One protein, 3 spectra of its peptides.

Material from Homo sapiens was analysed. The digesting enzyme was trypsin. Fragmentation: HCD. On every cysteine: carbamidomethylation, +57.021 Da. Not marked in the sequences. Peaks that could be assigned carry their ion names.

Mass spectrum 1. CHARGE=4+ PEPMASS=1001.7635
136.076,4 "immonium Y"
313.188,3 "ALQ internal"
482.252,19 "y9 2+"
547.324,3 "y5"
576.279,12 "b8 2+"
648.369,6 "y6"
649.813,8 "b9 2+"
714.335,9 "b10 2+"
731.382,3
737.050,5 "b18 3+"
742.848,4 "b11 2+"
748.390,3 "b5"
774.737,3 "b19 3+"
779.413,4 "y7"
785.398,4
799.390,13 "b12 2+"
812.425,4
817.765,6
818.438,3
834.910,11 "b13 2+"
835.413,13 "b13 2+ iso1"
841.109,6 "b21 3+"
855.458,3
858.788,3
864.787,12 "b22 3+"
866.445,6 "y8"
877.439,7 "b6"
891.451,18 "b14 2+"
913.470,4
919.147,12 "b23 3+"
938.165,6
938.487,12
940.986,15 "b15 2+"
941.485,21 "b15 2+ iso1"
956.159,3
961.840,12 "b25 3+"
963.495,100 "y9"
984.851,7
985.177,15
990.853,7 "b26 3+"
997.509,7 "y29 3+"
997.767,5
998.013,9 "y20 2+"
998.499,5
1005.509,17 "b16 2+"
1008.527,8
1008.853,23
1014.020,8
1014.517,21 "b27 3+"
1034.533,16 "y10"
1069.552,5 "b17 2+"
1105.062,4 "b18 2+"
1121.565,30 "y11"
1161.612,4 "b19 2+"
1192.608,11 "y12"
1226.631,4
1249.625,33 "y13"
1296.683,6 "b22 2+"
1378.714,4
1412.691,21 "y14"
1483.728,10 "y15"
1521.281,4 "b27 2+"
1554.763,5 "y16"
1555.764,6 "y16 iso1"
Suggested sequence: NRYWKEHHFEGIALVEKALQAAYGASAPSMTSATLR [confident, 99%]

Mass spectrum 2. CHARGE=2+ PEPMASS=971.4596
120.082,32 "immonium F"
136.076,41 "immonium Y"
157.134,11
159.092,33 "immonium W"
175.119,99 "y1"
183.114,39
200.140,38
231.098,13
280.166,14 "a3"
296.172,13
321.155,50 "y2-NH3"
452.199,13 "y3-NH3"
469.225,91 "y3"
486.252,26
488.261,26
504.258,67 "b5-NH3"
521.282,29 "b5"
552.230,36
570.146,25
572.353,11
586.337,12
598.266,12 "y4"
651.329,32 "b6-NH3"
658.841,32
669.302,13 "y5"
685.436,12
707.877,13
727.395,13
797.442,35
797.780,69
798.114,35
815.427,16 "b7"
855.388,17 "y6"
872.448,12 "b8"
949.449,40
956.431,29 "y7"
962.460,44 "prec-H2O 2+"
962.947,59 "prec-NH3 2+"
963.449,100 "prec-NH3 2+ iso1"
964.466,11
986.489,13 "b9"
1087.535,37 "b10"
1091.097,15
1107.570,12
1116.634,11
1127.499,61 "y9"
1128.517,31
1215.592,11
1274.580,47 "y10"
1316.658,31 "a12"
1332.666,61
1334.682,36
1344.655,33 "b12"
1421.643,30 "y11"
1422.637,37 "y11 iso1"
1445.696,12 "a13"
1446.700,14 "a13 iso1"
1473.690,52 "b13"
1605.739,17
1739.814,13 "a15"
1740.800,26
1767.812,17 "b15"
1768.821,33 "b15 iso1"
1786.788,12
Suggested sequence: [-17.0265]-QPVGRFFGNTWAEMYR [confident, 99%]

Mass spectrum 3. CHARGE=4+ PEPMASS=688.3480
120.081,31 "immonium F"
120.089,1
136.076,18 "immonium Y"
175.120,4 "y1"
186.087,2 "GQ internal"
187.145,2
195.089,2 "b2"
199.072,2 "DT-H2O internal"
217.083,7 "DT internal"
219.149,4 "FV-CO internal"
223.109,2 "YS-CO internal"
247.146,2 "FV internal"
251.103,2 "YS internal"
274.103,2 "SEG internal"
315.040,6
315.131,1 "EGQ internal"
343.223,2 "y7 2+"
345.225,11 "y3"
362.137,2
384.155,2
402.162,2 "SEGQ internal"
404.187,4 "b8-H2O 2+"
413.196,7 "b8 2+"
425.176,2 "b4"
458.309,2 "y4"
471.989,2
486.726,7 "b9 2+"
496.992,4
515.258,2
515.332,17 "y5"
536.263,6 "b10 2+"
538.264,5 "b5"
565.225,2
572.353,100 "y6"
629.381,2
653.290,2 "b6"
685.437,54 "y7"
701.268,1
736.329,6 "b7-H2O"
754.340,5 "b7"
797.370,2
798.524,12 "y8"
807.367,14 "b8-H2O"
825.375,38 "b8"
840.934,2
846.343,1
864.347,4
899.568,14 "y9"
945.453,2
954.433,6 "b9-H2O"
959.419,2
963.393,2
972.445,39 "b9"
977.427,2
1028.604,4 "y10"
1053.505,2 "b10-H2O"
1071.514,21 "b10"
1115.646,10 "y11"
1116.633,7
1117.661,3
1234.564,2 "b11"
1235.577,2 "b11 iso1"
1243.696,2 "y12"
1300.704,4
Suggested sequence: GHTEIDTAFVYSEGQSETILGGLGLR [confident, 99%]

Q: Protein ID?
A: Aldo-keto reductase family 7 member A3 (AKR7A3, O95154).

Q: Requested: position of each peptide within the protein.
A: GHTEIDTAFVYSEGQSETILGGLGLR (39-64), QPVGRFFGNTWAEMYR (218-233), NRYWKEHHFEGIALVEKALQAAYGASAPSMTSATLR (234-269).

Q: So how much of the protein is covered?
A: They cover 78 of 331 residues (24%).